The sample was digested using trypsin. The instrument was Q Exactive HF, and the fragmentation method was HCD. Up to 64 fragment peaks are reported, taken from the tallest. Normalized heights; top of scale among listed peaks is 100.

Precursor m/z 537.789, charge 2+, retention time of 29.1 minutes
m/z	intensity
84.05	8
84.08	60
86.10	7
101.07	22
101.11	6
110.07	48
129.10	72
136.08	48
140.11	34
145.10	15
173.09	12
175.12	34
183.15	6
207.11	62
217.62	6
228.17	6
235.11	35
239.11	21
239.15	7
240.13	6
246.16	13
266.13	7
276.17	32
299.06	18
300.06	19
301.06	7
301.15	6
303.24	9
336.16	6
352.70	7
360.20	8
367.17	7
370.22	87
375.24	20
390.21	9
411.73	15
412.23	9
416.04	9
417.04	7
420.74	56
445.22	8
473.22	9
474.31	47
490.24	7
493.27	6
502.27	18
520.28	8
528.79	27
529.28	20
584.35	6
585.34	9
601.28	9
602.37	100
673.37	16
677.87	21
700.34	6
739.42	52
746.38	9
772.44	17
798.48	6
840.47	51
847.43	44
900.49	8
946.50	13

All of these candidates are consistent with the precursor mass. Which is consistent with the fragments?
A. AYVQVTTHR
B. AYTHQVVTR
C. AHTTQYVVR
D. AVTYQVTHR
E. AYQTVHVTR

B = AYTHQVVTR.

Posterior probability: 0.99
Assigned peaks: y5 = 602.37 | y6 2+ = 370.22 | a2 = 207.11 | y7 2+ = 420.74 | y6 = 739.42 | y7 = 840.47 | immonium Y = 136.08 | immonium H = 110.07 | y4 = 474.31 | b2 = 235.11 | y1 = 175.12 | y2 = 276.17 | prec-H2O 2+ = 528.79 | immonium Q = 101.07 | internal-TH = 239.11 | prec-NH3 2+ = 529.28 | y3 = 375.24 | y8 2+ = 502.27 | y7-H2O 2+ = 411.73 | b5 = 601.28 | y5-NH3 = 585.34 | y7-NH3 2+ = 412.23 | b4 = 473.22 | a4 = 445.22 | immonium Q-NH3 = 84.05 | internal-THQ = 367.17 | internal-HQ = 266.13 | y8-H2O 2+ = 493.27 | b6 = 700.34 | y5-H2O = 584.35 | b3 = 336.16
Probably mixed in: KVTGTLDANR, charge 2, m/z 537.80; its peaks: b2 = 228.17 | y3 = 360.20 | y7 = 746.38 | y8 = 847.43 | y9 = 946.50